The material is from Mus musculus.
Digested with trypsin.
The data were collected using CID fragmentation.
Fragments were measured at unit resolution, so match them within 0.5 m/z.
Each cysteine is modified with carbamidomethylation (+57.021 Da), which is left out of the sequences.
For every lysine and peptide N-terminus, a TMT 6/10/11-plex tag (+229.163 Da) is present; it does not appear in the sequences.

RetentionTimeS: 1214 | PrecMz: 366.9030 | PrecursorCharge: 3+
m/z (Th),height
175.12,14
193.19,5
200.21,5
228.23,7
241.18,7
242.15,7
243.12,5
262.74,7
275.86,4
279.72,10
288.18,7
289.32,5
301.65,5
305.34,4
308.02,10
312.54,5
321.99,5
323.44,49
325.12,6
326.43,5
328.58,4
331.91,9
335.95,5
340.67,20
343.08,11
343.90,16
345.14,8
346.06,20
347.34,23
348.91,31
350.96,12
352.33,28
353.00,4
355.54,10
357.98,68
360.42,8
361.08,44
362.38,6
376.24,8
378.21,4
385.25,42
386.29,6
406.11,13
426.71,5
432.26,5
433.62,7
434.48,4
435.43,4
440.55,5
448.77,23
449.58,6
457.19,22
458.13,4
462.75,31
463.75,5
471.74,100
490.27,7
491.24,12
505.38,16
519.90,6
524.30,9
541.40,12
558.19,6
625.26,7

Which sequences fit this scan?
QVTRPLR
Estimated probability: 90%

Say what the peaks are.
- 357.98: b4++
- 361.08: precursor-H2O+++
- 385.25: y3+
- 462.75: b6++
- 348.91: b4-H2O++
- 457.19: b2+
- 175.12: y1+
- 406.11: b5++
- 541.40: y4+
- 524.30: y4-NH3+
- 288.18: y2+
- 386.29: y3+ isotope
- 458.13: b2+ isotope